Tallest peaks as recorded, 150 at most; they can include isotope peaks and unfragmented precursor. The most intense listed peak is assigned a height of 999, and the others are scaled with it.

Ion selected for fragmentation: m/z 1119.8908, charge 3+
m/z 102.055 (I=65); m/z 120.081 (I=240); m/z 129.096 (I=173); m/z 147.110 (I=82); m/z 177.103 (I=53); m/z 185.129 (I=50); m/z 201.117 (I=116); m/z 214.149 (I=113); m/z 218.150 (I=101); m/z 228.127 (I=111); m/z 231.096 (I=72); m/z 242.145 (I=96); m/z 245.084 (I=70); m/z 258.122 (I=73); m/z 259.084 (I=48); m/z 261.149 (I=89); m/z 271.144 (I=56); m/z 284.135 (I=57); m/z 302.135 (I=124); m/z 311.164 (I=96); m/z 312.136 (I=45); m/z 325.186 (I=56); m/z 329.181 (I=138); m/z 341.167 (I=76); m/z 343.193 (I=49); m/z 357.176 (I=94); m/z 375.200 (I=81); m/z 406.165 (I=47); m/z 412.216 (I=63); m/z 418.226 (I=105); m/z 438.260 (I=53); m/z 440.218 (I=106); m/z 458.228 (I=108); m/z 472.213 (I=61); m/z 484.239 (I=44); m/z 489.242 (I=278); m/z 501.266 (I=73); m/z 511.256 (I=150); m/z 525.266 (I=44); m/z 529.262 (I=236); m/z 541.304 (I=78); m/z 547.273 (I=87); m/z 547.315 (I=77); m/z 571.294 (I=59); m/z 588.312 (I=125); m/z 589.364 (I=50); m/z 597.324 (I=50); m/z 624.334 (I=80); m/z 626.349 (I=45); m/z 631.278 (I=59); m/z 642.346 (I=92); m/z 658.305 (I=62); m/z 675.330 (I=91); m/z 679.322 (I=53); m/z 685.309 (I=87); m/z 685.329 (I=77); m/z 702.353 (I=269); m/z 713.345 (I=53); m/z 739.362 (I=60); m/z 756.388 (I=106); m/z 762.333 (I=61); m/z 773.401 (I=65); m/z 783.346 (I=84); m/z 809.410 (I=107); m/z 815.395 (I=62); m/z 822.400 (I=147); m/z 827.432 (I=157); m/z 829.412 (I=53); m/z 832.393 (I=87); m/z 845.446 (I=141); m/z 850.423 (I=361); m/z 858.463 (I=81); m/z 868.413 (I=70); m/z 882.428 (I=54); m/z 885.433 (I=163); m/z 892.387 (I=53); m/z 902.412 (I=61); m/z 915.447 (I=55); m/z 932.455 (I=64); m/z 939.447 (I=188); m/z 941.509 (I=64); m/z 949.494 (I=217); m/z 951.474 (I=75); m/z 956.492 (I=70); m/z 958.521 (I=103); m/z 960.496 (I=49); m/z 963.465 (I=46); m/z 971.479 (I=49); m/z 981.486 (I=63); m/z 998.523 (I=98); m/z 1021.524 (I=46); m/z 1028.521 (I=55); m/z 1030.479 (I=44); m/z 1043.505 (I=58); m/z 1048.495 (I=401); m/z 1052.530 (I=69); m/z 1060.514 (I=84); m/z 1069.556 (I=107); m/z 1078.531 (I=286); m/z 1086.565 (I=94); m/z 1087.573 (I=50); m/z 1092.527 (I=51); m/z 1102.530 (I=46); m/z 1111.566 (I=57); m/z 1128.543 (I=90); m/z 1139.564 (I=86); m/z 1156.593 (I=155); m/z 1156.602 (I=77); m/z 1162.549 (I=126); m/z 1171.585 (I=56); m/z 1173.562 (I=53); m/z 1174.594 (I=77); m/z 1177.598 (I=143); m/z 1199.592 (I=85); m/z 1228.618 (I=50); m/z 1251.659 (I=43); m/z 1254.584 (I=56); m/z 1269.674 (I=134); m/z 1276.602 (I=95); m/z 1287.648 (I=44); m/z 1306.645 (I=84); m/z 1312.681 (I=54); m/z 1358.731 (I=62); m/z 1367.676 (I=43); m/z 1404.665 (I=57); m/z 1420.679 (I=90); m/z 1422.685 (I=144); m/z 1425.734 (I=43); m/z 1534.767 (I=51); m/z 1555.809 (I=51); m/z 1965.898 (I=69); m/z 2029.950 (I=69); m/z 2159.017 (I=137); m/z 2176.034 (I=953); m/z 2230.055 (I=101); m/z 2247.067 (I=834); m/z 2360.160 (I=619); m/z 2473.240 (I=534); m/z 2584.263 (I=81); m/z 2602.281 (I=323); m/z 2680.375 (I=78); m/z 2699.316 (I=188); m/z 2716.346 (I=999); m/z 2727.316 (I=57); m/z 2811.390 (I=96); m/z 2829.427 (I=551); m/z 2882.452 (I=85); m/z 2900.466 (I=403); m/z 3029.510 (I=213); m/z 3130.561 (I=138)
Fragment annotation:
147.110 y1
218.150 y2
418.226 y4
547.273 y5
675.330 y6
822.400 y7
1048.495 y9
1162.549 y10
1965.898 y16
2176.034 y18
2247.067 y19
2360.160 y20
2473.240 y21
2602.281 y22
2716.346 y23
2829.427 y24
2900.466 y25
3029.510 y26
3130.561 y27
329.181 b4
458.228 b5
529.262 b6
642.346 b7
756.388 b8
885.433 b9
998.523 b10
2811.390 b25
658.305 y6-NH3
1030.479 y9-H2O
2159.017 y18-NH3
2230.055 y19-NH3
1171.585 y20-H2O^2
1228.618 y21-NH3^2
2584.263 y22-H2O
2699.316 y23-NH3
2882.452 y25-H2O
440.218 b5-H2O
511.256 b6-H2O
624.334 b7-H2O
739.362 b8-NH3
868.413 b9-NH3
981.486 b10-NH3
501.266 a6
185.129 int AI
231.096 int TE
302.135 int TEA
357.176 int INE
102.055 immonium E
120.081 immonium F
Candidate peptides:
* AGVTEAINELLAPIREEFQNNPEFQEAEAK (0.99)
Monoisotopic mass: 3356.6525 Da
Matched intensity: 54%
Cleavages seen: 19 of 29
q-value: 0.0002
Measured neutral mass: 3356.651 Da
Stretches of unproven order: A1-V3, P13-I14, R15-N20, P22-E23, A27-E28

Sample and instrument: Digest: trypsin.